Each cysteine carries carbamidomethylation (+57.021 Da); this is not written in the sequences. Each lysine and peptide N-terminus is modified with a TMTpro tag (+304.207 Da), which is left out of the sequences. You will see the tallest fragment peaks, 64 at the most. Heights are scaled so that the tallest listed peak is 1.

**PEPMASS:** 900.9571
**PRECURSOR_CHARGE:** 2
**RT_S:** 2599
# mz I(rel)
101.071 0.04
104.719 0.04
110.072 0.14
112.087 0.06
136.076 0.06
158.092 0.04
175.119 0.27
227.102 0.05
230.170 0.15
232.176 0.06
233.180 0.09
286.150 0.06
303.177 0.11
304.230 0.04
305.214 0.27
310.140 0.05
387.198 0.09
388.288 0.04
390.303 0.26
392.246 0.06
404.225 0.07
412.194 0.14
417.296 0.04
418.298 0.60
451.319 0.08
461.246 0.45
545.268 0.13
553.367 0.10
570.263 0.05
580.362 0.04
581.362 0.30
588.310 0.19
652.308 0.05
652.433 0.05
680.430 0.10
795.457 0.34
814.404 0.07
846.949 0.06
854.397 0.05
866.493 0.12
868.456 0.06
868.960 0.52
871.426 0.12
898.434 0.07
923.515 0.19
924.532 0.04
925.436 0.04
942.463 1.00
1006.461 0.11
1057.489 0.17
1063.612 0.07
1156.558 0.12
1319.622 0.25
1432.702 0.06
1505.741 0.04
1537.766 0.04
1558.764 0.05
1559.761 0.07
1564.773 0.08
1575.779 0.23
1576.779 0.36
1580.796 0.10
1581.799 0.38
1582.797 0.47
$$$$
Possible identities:
1) LYVDAGPETM(+15.99)TQR (99%)
Modifications: oxidation on M10
Calculated monoisotopic mass: 1799.9048 Da
Matched intensity: 59%
Bonds covered: 10 of 12
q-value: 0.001
Organism: Homo sapiens
Precursor neutral mass: 1799.900 Da
Residues whose order the peaks leave open: P7-E8, T9-M10
Labelled peaks: imm(Q) 101.071, imm(R-NH3) 112.087, imm(Y) 136.076, y1-NH3 158.092, y1 175.119, y2-NH3 286.150, y2 303.177, tag ion 305.214, y3-NH3 387.198, a1 390.303, y3 404.225, b1 418.298, a2 553.367, b2 581.362, y5-CH4SO 588.310, y5 652.308, a3 652.433, b3 680.430, b4 795.457, y7-CH4SO 814.404, b5 866.493, precursor-CH4SO++ 868.960, y8-CH4SO 871.426, b6 923.515, y9-CH4SO 942.463, y9 1006.461, y10-CH4SO 1057.489, y11-CH4SO 1156.558, y12-CH4SO 1319.622

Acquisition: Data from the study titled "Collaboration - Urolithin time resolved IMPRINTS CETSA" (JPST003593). The analysed material came from Homo sapiens. Time-resolved IMPRINTS-CETSA was used to profile changes in protein thermal stability and abundance in HEK293 cells treated with urolithin. Cells from three biological replicates treated with DMSO or urolithin for 30 min, 2 h, 6 h and 12 h were heated and multiplexed with TMT16 labels, and each multiplex was fractionated before LC-MS. The sample: strain: HEK293; material: cells; fraction: 8. Digestion was done with trypsin. Instrument used: Q Exactive. Fragmentation used: HCD.